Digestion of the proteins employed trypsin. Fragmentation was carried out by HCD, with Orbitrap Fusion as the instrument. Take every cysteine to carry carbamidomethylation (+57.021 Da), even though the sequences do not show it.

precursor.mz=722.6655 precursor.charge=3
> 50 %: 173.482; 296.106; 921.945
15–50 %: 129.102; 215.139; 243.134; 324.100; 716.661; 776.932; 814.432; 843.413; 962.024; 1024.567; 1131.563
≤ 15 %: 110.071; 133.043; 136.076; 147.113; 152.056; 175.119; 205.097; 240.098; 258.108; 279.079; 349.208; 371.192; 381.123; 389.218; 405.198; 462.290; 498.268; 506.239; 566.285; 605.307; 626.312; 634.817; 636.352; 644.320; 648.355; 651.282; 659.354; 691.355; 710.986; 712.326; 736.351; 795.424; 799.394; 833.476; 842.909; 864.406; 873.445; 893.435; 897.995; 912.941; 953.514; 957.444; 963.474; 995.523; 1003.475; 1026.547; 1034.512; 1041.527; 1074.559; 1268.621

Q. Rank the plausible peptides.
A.
- CYGTSSLEHPAVQMVAMER	firm, 99%

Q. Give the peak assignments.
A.
  175.119 y(1)
  506.239 y(4)
  605.307 y(5)
  736.351 y(6)
  864.406 y(7)
  963.474 y(8)
  1034.512 y(9)
  1131.563 y(10)
  566.285 y(10)^2+
  1268.621 y(11)
  634.817 y(11)^2+
  799.394 y(14)^2+
  842.909 y(15)^2+
  893.435 y(16)^2+
  921.945 y(17)^2+
  1003.475 y(18)^2+
  324.100 b(2)
  381.123 b(3)
  912.941 y(17)-H2O^2+
  133.043 a(1)
  296.106 a(2)
  716.661 precursor-H2O^3+
  215.139 int. LE-CO
  243.134 int. LE
  110.071 imm(H)
  136.076 imm(Y)
  843.413 y(15)^2+ iso1
Likely also present: TGM(ox)VM(ox)VFGEITTK (2+, m/z 723.35): y(1) 147.113, y(3) 349.208, y(4) 462.290, y(6) 648.355, b(6) 651.282, y(7) 795.424, y(9) 1041.527